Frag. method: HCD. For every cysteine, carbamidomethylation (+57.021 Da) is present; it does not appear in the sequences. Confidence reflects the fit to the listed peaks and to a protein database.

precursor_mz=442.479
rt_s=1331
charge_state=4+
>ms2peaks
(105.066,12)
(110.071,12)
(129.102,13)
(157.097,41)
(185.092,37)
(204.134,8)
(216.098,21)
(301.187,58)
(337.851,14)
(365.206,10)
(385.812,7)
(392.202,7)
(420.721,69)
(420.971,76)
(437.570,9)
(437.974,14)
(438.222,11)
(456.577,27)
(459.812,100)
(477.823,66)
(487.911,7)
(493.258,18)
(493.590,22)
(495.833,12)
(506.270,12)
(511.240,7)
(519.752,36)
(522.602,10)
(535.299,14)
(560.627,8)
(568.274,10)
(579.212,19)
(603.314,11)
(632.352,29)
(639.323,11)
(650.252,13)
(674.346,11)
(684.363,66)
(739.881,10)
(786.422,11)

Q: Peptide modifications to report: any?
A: Nope.

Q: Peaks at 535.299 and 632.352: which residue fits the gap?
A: They sit 97.053 apart, and that matches proline (P) (residue mass 97.053).

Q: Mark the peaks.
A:
  420.971 y17^4+i
  420.721 y17^4
  684.363 y14^2
  301.187 y3
  157.097 a2
  185.092 b2
  519.752 b11^2
  632.352 y6
  456.577 y14^3
  216.098 internal SQ
  535.299 y5
  337.851 y10^3
  437.974 prec-18^4
  129.102 y1-18
  110.071 Imm-H
  506.270 y10^2
  786.422 y8
  438.222 prec-17^4
  739.881 y15-17^2
  568.274 b12^2
  365.206 y7^2
  437.570 y13^3
  204.134 y2
  560.627 y17^3
  511.240 b11-17^2

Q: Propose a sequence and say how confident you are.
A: SPSQGGNKPQGPPPHPGK, 0.99